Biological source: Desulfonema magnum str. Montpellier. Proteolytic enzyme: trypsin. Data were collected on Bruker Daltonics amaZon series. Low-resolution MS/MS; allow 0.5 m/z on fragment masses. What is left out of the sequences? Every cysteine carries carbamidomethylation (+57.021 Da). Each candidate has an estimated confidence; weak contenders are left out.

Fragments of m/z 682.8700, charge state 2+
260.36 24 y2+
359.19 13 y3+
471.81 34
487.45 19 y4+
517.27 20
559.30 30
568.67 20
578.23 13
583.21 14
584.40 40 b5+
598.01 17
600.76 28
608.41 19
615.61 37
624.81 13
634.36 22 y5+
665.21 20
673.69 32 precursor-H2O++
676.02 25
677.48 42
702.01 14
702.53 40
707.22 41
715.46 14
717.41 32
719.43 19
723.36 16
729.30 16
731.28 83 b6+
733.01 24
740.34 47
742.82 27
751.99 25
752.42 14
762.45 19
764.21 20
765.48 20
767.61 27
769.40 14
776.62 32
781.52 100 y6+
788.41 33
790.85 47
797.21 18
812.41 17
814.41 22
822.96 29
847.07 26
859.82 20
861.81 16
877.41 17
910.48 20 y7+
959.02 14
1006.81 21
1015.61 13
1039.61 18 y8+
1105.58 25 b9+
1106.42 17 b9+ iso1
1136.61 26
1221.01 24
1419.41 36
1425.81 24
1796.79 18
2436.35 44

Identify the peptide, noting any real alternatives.
1. [-17.0265]-QLTEEFFQVLK (firm)